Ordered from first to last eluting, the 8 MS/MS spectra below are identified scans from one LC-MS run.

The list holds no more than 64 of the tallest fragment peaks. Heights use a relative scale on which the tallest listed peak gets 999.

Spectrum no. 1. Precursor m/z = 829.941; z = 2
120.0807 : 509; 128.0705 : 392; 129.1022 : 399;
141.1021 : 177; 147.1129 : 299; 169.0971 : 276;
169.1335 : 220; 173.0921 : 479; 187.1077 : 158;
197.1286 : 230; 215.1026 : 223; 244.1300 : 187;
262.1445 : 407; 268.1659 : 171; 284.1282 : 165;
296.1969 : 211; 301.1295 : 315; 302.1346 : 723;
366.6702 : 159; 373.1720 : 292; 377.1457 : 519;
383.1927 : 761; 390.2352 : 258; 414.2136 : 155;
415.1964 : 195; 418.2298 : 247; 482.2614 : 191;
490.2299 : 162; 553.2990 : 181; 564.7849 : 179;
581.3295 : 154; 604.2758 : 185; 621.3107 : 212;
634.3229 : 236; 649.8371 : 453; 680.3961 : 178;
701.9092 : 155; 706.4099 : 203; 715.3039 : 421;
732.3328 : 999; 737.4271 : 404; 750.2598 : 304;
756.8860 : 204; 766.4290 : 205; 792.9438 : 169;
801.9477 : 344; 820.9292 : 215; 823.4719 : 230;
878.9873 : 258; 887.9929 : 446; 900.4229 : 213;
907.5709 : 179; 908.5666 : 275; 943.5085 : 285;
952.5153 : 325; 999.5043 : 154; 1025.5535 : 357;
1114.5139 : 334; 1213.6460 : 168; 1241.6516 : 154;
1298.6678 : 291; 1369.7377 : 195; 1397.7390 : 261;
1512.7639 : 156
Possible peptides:
  YHIVRGALDCLGVDK (98%)
Elemental formula: C73H119N21O21S | Calculated mass: 1657.8610 Da
Matched peaks:
120.0807 : 509 [?]; 128.0705 : 392 [?]; 129.1022 : 399 [y1-18];
141.1021 : 177 [?]; 147.1129 : 299 [y1]; 169.0971 : 276 [?];
169.1335 : 220 [?]; 173.0921 : 479 [?]; 187.1077 : 158 [?];
197.1286 : 230 [?]; 215.1026 : 223 [?]; 244.1300 : 187 [y2-18];
262.1445 : 407 [?]; 268.1659 : 171 [?]; 284.1282 : 165 [?];
296.1969 : 211 [?]; 301.1295 : 315 [b2]; 302.1346 : 723 [?];
366.6702 : 159 [?]; 373.1720 : 292 [?]; 377.1457 : 519 [?];
383.1927 : 761 [?]; 390.2352 : 258 [?]; 414.2136 : 155 [b3];
415.1964 : 195 [?]; 418.2298 : 247 [y4]; 482.2614 : 191 [?];
490.2299 : 162 [?]; 553.2990 : 181 [?]; 564.7849 : 179 [b10^2];
581.3295 : 154 [?]; 604.2758 : 185 [?]; 621.3107 : 212 [?];
634.3229 : 236 [y6]; 649.8371 : 453 [b12^2]; 680.3961 : 178 [?];
701.9092 : 155 [?]; 706.4099 : 203 [?]; 715.3039 : 421 [?];
732.3328 : 999 [?]; 737.4271 : 404 [?]; 750.2598 : 304 [?];
756.8860 : 204 [b14^2]; 766.4290 : 205 [?]; 792.9438 : 169 [?];
801.9477 : 344 [?]; 820.9292 : 215 [precursor-18^2]; 823.4719 : 230 [?];
878.9873 : 258 [?]; 887.9929 : 446 [?]; 900.4229 : 213 [?];
907.5709 : 179 [?]; 908.5666 : 275 [?]; 943.5085 : 285 [?];
952.5153 : 325 [?]; 999.5043 : 154 [?]; 1025.5535 : 357 [b9];
1114.5139 : 334 [?]; 1213.6460 : 168 [a11]; 1241.6516 : 154 [b11];
1298.6678 : 291 [b12]; 1369.7377 : 195 [a13]; 1397.7390 : 261 [b13];
1512.7639 : 156 [b14]

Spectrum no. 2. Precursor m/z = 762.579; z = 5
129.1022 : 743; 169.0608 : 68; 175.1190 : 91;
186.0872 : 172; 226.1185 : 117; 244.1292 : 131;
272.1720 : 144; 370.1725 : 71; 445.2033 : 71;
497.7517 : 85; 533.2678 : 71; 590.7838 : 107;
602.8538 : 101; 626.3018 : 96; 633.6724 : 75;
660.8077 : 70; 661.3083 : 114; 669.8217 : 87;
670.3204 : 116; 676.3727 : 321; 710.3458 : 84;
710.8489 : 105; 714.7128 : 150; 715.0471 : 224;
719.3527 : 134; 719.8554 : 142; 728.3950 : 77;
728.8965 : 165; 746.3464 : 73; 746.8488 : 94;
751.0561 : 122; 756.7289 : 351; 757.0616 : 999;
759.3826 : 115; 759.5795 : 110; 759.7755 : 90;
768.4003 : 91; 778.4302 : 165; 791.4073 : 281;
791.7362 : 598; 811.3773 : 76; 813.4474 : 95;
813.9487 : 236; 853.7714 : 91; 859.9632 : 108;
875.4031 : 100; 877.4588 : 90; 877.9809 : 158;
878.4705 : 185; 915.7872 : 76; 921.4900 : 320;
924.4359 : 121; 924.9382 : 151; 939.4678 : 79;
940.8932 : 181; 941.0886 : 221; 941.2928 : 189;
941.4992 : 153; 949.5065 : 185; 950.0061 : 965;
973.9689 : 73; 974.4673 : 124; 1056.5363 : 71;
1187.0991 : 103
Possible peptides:
  KPREQEPEADASVPSIKVVQEGAADFSEDAAREPR (90%)
Elemental formula: C161H258N48O59 | Calculated mass: 3807.8664 Da
Matched peaks:
129.1022 : 743 [?]; 169.0608 : 68 [?]; 175.1190 : 91 [y1];
186.0872 : 172 [?]; 226.1185 : 117 [?]; 244.1292 : 131 [?];
272.1720 : 144 [y2]; 370.1725 : 71 [?]; 445.2033 : 71 [?];
497.7517 : 85 [b8^2]; 533.2678 : 71 [b9^2]; 590.7838 : 107 [b10^2];
602.8538 : 101 [?]; 626.3018 : 96 [b11^2]; 633.6724 : 75 [?];
660.8077 : 70 [b12-18^2]; 661.3083 : 114 [b12-17^2]; 669.8217 : 87 [b12^2];
670.3204 : 116 [b12^2 isotope]; 676.3727 : 321 [?]; 710.3458 : 84 [b13-18^2];
710.8489 : 105 [b13-18^2 isotope]; 714.7128 : 150 [?]; 715.0471 : 224 [?];
719.3527 : 134 [b13^2]; 719.8554 : 142 [b13^2 isotope]; 728.3950 : 77 [?];
728.8965 : 165 [?]; 746.3464 : 73 [y14^2]; 746.8488 : 94 [y14^2 isotope];
751.0561 : 122 [?]; 756.7289 : 351 [?]; 757.0616 : 999 [?];
759.3826 : 115 [?]; 759.5795 : 110 [?]; 759.7755 : 90 [?];
768.4003 : 91 [b6]; 778.4302 : 165 [?]; 791.4073 : 281 [y22^3];
791.7362 : 598 [y22^3 isotope]; 811.3773 : 76 [?]; 813.4474 : 95 [?];
813.9487 : 236 [?]; 853.7714 : 91 [?]; 859.9632 : 108 [?];
875.4031 : 100 [?]; 877.4588 : 90 [?]; 877.9809 : 158 [?];
878.4705 : 185 [?]; 915.7872 : 76 [?]; 921.4900 : 320 [?];
924.4359 : 121 [y17^2]; 924.9382 : 151 [y17^2 isotope]; 939.4678 : 79 [?];
940.8932 : 181 [?]; 941.0886 : 221 [?]; 941.2928 : 189 [?];
941.4992 : 153 [?]; 949.5065 : 185 [?]; 950.0061 : 965 [?];
973.9689 : 73 [y18^2]; 974.4673 : 124 [y18^2 isotope]; 1056.5363 : 71 [?];
1187.0991 : 103 [?]

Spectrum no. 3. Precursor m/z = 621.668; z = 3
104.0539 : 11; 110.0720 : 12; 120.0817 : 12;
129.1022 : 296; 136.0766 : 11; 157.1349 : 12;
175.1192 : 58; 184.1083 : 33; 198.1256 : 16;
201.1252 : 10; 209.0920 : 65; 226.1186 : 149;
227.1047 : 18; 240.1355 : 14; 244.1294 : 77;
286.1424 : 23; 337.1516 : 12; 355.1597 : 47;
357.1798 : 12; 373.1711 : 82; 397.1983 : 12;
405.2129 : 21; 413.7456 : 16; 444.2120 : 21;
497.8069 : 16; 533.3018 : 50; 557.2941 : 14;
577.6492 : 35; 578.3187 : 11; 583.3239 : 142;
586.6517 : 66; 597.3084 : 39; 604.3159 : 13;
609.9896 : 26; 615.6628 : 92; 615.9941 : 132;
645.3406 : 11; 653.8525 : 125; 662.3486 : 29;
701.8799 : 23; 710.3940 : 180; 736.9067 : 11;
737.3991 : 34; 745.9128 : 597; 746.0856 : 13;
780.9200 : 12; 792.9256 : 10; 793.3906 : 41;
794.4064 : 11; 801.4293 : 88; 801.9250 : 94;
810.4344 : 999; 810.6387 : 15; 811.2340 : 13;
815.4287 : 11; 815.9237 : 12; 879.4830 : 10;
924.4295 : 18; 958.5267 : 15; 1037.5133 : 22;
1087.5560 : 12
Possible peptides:
  DKEALIRLMMEKTER (99%)
Elemental formula: C78H139N23O25S2 | Calculated mass: 1861.9754 Da
Matched peaks:
104.0539 : 11 [immonium M]; 110.0720 : 12 [?]; 120.0817 : 12 [?];
129.1022 : 296 [?]; 136.0766 : 11 [?]; 157.1349 : 12 [?];
175.1192 : 58 [y1]; 184.1083 : 33 [?]; 198.1256 : 16 [?];
201.1252 : 10 [?]; 209.0920 : 65 [?]; 226.1186 : 149 [b2-18];
227.1047 : 18 [b2-17]; 240.1355 : 14 [?]; 244.1294 : 77 [b2];
286.1424 : 23 [?]; 337.1516 : 12 [?]; 355.1597 : 47 [b3-18];
357.1798 : 12 [?]; 373.1711 : 82 [b3]; 397.1983 : 12 [y6^2];
405.2129 : 21 [y3]; 413.7456 : 16 [b7^2]; 444.2120 : 21 [b4];
497.8069 : 16 [?]; 533.3018 : 50 [y4]; 557.2941 : 14 [b5];
577.6492 : 35 [?]; 578.3187 : 11 [?]; 583.3239 : 142 [y14^3];
586.6517 : 66 [?]; 597.3084 : 39 [y9^2]; 604.3159 : 13 [?];
609.9896 : 26 [?]; 615.6628 : 92 [precursor-18^3]; 615.9941 : 132 [precursor-17^3];
645.3406 : 11 [y10-17^2]; 653.8525 : 125 [y10^2]; 662.3486 : 29 [y5];
701.8799 : 23 [y11-17^2]; 710.3940 : 180 [y11^2]; 736.9067 : 11 [y12-18^2];
737.3991 : 34 [y12-17^2]; 745.9128 : 597 [y12^2]; 746.0856 : 13 [?];
780.9200 : 12 [?]; 792.9256 : 10 [?]; 793.3906 : 41 [y6];
794.4064 : 11 [?]; 801.4293 : 88 [y13-18^2]; 801.9250 : 94 [y13-17^2];
810.4344 : 999 [y13^2]; 810.6387 : 15 [?]; 811.2340 : 13 [?];
815.4287 : 11 [?]; 815.9237 : 12 [?]; 879.4830 : 10 [?];
924.4295 : 18 [y7]; 958.5267 : 15 [?]; 1037.5133 : 22 [y8];
1087.5560 : 12 [?]

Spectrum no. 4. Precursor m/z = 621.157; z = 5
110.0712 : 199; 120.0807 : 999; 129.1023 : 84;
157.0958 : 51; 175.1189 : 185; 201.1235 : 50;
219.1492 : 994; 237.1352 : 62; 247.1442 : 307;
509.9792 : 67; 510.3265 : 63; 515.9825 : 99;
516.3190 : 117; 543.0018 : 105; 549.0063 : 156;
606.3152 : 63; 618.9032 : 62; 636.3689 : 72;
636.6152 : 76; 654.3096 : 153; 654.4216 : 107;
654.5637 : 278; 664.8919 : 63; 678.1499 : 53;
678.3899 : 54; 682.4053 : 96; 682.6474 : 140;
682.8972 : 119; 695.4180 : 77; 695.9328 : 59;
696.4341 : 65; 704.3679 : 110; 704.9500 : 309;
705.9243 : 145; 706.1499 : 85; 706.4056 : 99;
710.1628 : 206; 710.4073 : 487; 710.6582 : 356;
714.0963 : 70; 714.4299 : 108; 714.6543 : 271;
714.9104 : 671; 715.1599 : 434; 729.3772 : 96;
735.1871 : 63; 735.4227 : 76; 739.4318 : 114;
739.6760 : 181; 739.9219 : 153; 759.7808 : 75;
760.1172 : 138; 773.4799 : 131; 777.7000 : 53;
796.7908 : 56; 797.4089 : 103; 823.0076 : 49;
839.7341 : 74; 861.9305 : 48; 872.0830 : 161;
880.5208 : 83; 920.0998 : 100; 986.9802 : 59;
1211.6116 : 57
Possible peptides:
  FVEALHQHGPLLDVHTALAIPRELLRR (90%)
Elemental formula: C141H229N43O36 | Calculated mass: 3100.7410 Da
Matched peaks:
110.0712 : 199 [immonium H]; 120.0807 : 999 [immonium F]; 129.1023 : 84 [?];
157.0958 : 51 [?]; 175.1189 : 185 [y1]; 201.1235 : 50 [?];
219.1492 : 994 [a2]; 237.1352 : 62 [int(VH)]; 247.1442 : 307 [b2];
509.9792 : 67 [?]; 510.3265 : 63 [?]; 515.9825 : 99 [y13^3];
516.3190 : 117 [y13^3 isotope]; 543.0018 : 105 [?]; 549.0063 : 156 [y14^3];
606.3152 : 63 [b11-18^2]; 618.9032 : 62 [y10^2]; 636.3689 : 72 [?];
636.6152 : 76 [?]; 654.3096 : 153 [?]; 654.4216 : 107 [y11^2];
654.5637 : 278 [?]; 664.8919 : 63 [?]; 678.1499 : 53 [?];
678.3899 : 54 [?]; 682.4053 : 96 [?]; 682.6474 : 140 [?];
682.8972 : 119 [?]; 695.4180 : 77 [?]; 695.9328 : 59 [y12-18^2];
696.4341 : 65 [y12-17^2]; 704.3679 : 110 [?]; 704.9500 : 309 [y12^2];
705.9243 : 145 [?]; 706.1499 : 85 [?]; 706.4056 : 99 [?];
710.1628 : 206 [?]; 710.4073 : 487 [?]; 710.6582 : 356 [?];
714.0963 : 70 [y19^3]; 714.4299 : 108 [y19^3 isotope]; 714.6543 : 271 [?];
714.9104 : 671 [?]; 715.1599 : 434 [?]; 729.3772 : 96 [b13^2];
735.1871 : 63 [?]; 735.4227 : 76 [?]; 739.4318 : 114 [?];
739.6760 : 181 [?]; 739.9219 : 153 [?]; 759.7808 : 75 [y20^3];
760.1172 : 138 [y20^3 isotope]; 773.4799 : 131 [y13^2]; 777.7000 : 53 [?];
796.7908 : 56 [?]; 797.4089 : 103 [?]; 823.0076 : 49 [y14^2];
839.7341 : 74 [?]; 861.9305 : 48 [?]; 872.0830 : 161 [?];
880.5208 : 83 [y15^2]; 920.0998 : 100 [?]; 986.9802 : 59 [?];
1211.6116 : 57 [?]

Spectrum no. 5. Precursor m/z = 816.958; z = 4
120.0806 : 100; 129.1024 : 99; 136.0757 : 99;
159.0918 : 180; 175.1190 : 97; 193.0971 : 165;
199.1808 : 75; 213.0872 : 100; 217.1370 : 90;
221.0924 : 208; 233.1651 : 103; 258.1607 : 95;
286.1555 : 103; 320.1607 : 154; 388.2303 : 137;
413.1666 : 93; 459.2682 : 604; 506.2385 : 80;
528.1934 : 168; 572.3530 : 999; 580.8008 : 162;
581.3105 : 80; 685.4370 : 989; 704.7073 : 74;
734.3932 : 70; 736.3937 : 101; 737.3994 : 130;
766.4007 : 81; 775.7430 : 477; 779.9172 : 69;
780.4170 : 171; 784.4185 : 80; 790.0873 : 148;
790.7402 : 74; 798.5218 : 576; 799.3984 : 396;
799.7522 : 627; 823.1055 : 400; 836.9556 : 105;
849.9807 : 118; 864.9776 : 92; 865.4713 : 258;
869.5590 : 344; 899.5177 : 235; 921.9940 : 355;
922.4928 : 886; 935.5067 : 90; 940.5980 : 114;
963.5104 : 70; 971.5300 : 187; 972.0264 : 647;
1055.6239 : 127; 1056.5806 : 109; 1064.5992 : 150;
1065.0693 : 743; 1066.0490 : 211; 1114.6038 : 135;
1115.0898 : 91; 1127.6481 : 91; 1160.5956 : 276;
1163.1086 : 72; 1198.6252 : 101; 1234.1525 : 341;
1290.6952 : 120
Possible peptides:
  LFDSKNLSRVPDVKVVPDAEDAALLLANVR (90%)
Elemental formula: C145H242N40O45 | Calculated mass: 3263.7878 Da
Matched peaks:
120.0806 : 100 [immonium F]; 129.1024 : 99 [?]; 136.0757 : 99 [?];
159.0918 : 180 [?]; 175.1190 : 97 [y1]; 193.0971 : 165 [?];
199.1808 : 75 [?]; 213.0872 : 100 [int(PD)]; 217.1370 : 90 [?];
221.0924 : 208 [?]; 233.1651 : 103 [a2]; 258.1607 : 95 [?];
286.1555 : 103 [?]; 320.1607 : 154 [?]; 388.2303 : 137 [y3];
413.1666 : 93 [int(PDAE)]; 459.2682 : 604 [y4]; 506.2385 : 80 [?];
528.1934 : 168 [int(PDAED)]; 572.3530 : 999 [y5]; 580.8008 : 162 [?];
581.3105 : 80 [?]; 685.4370 : 989 [y6]; 704.7073 : 74 [?];
734.3932 : 70 [y14^2]; 736.3937 : 101 [b13^2]; 737.3994 : 130 [b20^3];
766.4007 : 81 [?]; 775.7430 : 477 [b21^3]; 779.9172 : 69 [?];
780.4170 : 171 [?]; 784.4185 : 80 [?]; 790.0873 : 148 [?];
790.7402 : 74 [?]; 798.5218 : 576 [y7]; 799.3984 : 396 [?];
799.7522 : 627 [?]; 823.1055 : 400 [b23^3]; 836.9556 : 105 [?];
849.9807 : 118 [b15^2]; 864.9776 : 92 [?]; 865.4713 : 258 [?];
869.5590 : 344 [y8]; 899.5177 : 235 [b16^2]; 921.9940 : 355 [?];
922.4928 : 886 [?]; 935.5067 : 90 [?]; 940.5980 : 114 [y9];
963.5104 : 70 [?]; 971.5300 : 187 [?]; 972.0264 : 647 [?];
1055.6239 : 127 [y10]; 1056.5806 : 109 [?]; 1064.5992 : 150 [?];
1065.0693 : 743 [?]; 1066.0490 : 211 [?]; 1114.6038 : 135 [?];
1115.0898 : 91 [?]; 1127.6481 : 91 [?]; 1160.5956 : 276 [?];
1163.1086 : 72 [b21^2]; 1198.6252 : 101 [b22^2]; 1234.1525 : 341 [b23^2];
1290.6952 : 120 [b24^2]

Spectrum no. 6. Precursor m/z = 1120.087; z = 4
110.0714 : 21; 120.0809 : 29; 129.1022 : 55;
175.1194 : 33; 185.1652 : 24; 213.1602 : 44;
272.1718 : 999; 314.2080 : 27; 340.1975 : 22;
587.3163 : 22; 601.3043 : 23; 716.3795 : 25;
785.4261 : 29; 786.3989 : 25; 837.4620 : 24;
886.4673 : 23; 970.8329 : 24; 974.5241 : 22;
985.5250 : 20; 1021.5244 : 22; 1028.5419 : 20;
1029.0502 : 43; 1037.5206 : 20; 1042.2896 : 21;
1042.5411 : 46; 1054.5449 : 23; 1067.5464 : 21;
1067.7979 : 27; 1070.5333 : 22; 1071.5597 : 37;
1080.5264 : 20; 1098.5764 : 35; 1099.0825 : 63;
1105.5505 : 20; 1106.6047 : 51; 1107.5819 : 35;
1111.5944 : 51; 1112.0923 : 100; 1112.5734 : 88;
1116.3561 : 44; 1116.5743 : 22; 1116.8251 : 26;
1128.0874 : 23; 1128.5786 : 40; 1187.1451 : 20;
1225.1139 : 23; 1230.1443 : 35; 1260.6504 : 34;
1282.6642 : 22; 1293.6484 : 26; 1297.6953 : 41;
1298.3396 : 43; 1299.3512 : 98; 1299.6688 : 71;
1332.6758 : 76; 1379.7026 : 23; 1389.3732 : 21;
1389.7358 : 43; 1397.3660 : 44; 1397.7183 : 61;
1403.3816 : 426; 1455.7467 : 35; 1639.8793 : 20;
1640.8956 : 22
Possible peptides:
  LVTPNKNYSITEAVETMKSFPAPKFDPTVTVSFHLTVDPR (90%)
Elemental formula: C204H318N50O61S | Calculated mass: 4476.3039 Da
Matched peaks:
110.0714 : 21 [immonium H]; 120.0809 : 29 [immonium F]; 129.1022 : 55 [?];
175.1194 : 33 [y1]; 185.1652 : 24 [a2]; 213.1602 : 44 [b2];
272.1718 : 999 [y2]; 314.2080 : 27 [b3]; 340.1975 : 22 [int(PNK)];
587.3163 : 22 [y5]; 601.3043 : 23 [?]; 716.3795 : 25 [b13^2];
785.4261 : 29 [?]; 786.3989 : 25 [?]; 837.4620 : 24 [y7];
886.4673 : 23 [?]; 970.8329 : 24 [?]; 974.5241 : 22 [?];
985.5250 : 20 [?]; 1021.5244 : 22 [?]; 1028.5419 : 20 [y18^2];
1029.0502 : 43 [y18^2 isotope]; 1037.5206 : 20 [?]; 1042.2896 : 21 [?];
1042.5411 : 46 [?]; 1054.5449 : 23 [?]; 1067.5464 : 21 [?];
1067.7979 : 27 [?]; 1070.5333 : 22 [?]; 1071.5597 : 37 [y9];
1080.5264 : 20 [?]; 1098.5764 : 35 [?]; 1099.0825 : 63 [?];
1105.5505 : 20 [?]; 1106.6047 : 51 [?]; 1107.5819 : 35 [?];
1111.5944 : 51 [?]; 1112.0923 : 100 [?]; 1112.5734 : 88 [?];
1116.3561 : 44 [?]; 1116.5743 : 22 [y30^3]; 1116.8251 : 26 [?];
1128.0874 : 23 [?]; 1128.5786 : 40 [?]; 1187.1451 : 20 [?];
1225.1139 : 23 [?]; 1230.1443 : 35 [?]; 1260.6504 : 34 [?];
1282.6642 : 22 [?]; 1293.6484 : 26 [?]; 1297.6953 : 41 [?];
1298.3396 : 43 [?]; 1299.3512 : 98 [?]; 1299.6688 : 71 [?];
1332.6758 : 76 [?]; 1379.7026 : 23 [?]; 1389.3732 : 21 [?];
1389.7358 : 43 [?]; 1397.3660 : 44 [?]; 1397.7183 : 61 [?];
1403.3816 : 426 [?]; 1455.7467 : 35 [?]; 1639.8793 : 20 [?];
1640.8956 : 22 [?]

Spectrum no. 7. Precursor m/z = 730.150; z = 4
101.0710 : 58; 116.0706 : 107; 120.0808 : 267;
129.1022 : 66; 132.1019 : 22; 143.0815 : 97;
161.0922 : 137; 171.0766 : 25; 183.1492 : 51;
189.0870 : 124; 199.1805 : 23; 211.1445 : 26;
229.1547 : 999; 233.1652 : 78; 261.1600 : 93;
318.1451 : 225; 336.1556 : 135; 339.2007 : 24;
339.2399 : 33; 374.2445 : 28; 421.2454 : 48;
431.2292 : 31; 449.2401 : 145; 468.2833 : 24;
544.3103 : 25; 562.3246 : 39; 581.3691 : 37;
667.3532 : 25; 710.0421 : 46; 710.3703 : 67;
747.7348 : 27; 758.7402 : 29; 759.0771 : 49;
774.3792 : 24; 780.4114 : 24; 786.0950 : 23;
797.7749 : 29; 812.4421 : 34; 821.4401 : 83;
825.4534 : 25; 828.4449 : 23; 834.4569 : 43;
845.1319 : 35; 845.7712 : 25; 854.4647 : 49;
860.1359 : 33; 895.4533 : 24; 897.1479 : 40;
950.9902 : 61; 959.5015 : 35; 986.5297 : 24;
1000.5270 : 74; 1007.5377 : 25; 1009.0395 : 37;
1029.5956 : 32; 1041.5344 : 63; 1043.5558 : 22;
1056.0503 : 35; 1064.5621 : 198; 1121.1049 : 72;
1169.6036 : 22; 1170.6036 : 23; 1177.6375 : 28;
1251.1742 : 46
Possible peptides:
  STFILPLKELGSSFQGKVFHMNVQPL (90%)
Elemental formula: C136H213N33O36S | Calculated mass: 2916.5572 Da
Matched peaks:
101.0710 : 58 [immonium Q]; 116.0706 : 107 [?]; 120.0808 : 267 [immonium F];
129.1022 : 66 [?]; 132.1019 : 22 [y1]; 143.0815 : 97 [?];
161.0922 : 137 [a2]; 171.0766 : 25 [b2-18]; 183.1492 : 51 [?];
189.0870 : 124 [b2]; 199.1805 : 23 [?]; 211.1445 : 26 [y2-18];
229.1547 : 999 [y2]; 233.1652 : 78 [int(FI-28)]; 261.1600 : 93 [int(FI)];
318.1451 : 225 [b3-18]; 336.1556 : 135 [b3]; 339.2007 : 24 [y3-18];
339.2399 : 33 [int(PLK)]; 374.2445 : 28 [int(FIL)]; 421.2454 : 48 [a4];
431.2292 : 31 [b4-18]; 449.2401 : 145 [b4]; 468.2833 : 24 [int(PLKE)];
544.3103 : 25 [b5-18]; 562.3246 : 39 [b5]; 581.3691 : 37 [int(PLKEL)];
667.3532 : 25 [?]; 710.0421 : 46 [?]; 710.3703 : 67 [?];
747.7348 : 27 [?]; 758.7402 : 29 [?]; 759.0771 : 49 [?];
774.3792 : 24 [?]; 780.4114 : 24 [?]; 786.0950 : 23 [y21^3];
797.7749 : 29 [?]; 812.4421 : 34 [?]; 821.4401 : 83 [b22^3];
825.4534 : 25 [?]; 828.4449 : 23 [?]; 834.4569 : 43 [?];
845.1319 : 35 [?]; 845.7712 : 25 [?]; 854.4647 : 49 [b23^3];
860.1359 : 33 [?]; 895.4533 : 24 [?]; 897.1479 : 40 [b24^3];
950.9902 : 61 [?]; 959.5015 : 35 [?]; 986.5297 : 24 [?];
1000.5270 : 74 [?]; 1007.5377 : 25 [?]; 1009.0395 : 37 [?];
1029.5956 : 32 [b9]; 1041.5344 : 63 [?]; 1043.5558 : 22 [?];
1056.0503 : 35 [?]; 1064.5621 : 198 [y19-18^2]; 1121.1049 : 72 [y20-18^2];
1169.6036 : 22 [?]; 1170.6036 : 23 [?]; 1177.6375 : 28 [?];
1251.1742 : 46 [?]

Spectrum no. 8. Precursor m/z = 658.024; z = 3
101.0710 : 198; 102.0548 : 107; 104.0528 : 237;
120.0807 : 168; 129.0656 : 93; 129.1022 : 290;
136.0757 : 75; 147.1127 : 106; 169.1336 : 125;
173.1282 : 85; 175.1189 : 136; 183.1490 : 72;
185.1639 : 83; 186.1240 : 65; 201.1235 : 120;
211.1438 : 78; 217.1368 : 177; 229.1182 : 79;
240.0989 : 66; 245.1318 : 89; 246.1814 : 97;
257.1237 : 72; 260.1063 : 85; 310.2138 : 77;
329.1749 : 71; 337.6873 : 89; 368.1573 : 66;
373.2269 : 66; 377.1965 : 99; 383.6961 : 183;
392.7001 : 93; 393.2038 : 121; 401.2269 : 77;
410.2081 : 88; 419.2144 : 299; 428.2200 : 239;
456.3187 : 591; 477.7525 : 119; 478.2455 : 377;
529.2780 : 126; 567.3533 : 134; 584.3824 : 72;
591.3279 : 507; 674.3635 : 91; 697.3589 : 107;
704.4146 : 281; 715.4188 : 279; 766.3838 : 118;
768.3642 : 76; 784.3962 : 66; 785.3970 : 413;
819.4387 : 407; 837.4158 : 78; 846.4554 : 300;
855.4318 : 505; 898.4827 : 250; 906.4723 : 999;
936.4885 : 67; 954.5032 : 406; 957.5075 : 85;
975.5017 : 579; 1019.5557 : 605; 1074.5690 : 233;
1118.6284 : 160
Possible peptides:
  LMGVQQQLVEMMQPIVK (90%)
Elemental formula: C86H150N22O24S3 | Calculated mass: 1971.0355 Da
Matched peaks:
101.0710 : 198 [immonium Q]; 102.0548 : 107 [immonium E]; 104.0528 : 237 [immonium M];
120.0807 : 168 [?]; 129.0656 : 93 [?]; 129.1022 : 290 [y1-18];
136.0757 : 75 [?]; 147.1127 : 106 [y1]; 169.1336 : 125 [?];
173.1282 : 85 [?]; 175.1189 : 136 [?]; 183.1490 : 72 [?];
185.1639 : 83 [?]; 186.1240 : 65 [?]; 201.1235 : 120 [?];
211.1438 : 78 [?]; 217.1368 : 177 [a2]; 229.1182 : 79 [?];
240.0989 : 66 [?]; 245.1318 : 89 [b2]; 246.1814 : 97 [y2];
257.1237 : 72 [?]; 260.1063 : 85 [?]; 310.2138 : 77 [int(PIV)];
329.1749 : 71 [?]; 337.6873 : 89 [?]; 368.1573 : 66 [?];
373.2269 : 66 [a4]; 377.1965 : 99 [?]; 383.6961 : 183 [?];
392.7001 : 93 [?]; 393.2038 : 121 [?]; 401.2269 : 77 [b4];
410.2081 : 88 [?]; 419.2144 : 299 [?]; 428.2200 : 239 [?];
456.3187 : 591 [y4]; 477.7525 : 119 [?]; 478.2455 : 377 [?];
529.2780 : 126 [b5]; 567.3533 : 134 [y5-17]; 584.3824 : 72 [y5];
591.3279 : 507 [?]; 674.3635 : 91 [?]; 697.3589 : 107 [?];
704.4146 : 281 [?]; 715.4188 : 279 [y6]; 766.3838 : 118 [?];
768.3642 : 76 [b7-17]; 784.3962 : 66 [?]; 785.3970 : 413 [b7];
819.4387 : 407 [?]; 837.4158 : 78 [?]; 846.4554 : 300 [y7];
855.4318 : 505 [?]; 898.4827 : 250 [b8]; 906.4723 : 999 [?];
936.4885 : 67 [?]; 954.5032 : 406 [?]; 957.5075 : 85 [?];
975.5017 : 579 [y8]; 1019.5557 : 605 [?]; 1074.5690 : 233 [y9];
1118.6284 : 160 [?]

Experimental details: organism=Akkermansia muciniphila ATCC BAA-835. Protease for the digest: trypsin. Instrument used: Orbitrap Exploris 480. Fragmentation used: HCD.